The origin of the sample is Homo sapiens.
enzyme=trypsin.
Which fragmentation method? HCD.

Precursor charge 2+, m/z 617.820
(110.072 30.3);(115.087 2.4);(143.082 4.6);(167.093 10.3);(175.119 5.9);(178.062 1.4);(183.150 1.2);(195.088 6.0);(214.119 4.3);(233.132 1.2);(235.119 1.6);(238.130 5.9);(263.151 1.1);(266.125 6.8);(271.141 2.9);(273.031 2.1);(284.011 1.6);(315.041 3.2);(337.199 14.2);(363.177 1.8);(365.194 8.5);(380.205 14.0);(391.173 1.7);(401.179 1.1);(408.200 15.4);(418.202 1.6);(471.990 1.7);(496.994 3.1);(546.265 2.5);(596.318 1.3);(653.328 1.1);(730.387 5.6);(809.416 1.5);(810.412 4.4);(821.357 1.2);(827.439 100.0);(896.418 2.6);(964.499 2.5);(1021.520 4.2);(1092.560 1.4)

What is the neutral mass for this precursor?
1233.625 Da, which is the difference m/z − 1.00728 multiplied by 2.

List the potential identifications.
[+43.0058]-VAGHPLAQNER (confidence 0.99)

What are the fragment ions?
110.072 is imm. H | 115.087 is a1 | 143.082 is b1 | 167.093 is int(GH-CO) | 175.119 is y1 | 195.088 is int(GH) | 214.119 is b2 | 235.119 is int(HP) | 266.125 is int(AGH) | 271.141 is b3 | 363.177 is int(AGHP) | 380.205 is a4 | 401.179 is y3-NH3 | 408.200 is b4 | 418.202 is y3 | 546.265 is y4 | 653.328 is int(PLAQNE) | 730.387 is y6 | 810.412 is y7-NH3 | 827.439 is y7 | 964.499 is y8 | 1021.520 is y9 | 1092.560 is y10

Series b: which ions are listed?
b1, b2, b3 and b4.

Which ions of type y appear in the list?
y1, y3, y4, y6, y7, y8, y9 and y10.

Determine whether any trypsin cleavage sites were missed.
No missed sites.

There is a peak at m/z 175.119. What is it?
The peak at m/z 175.119 belongs to y1, i.e. the last residue (R), charge 1+.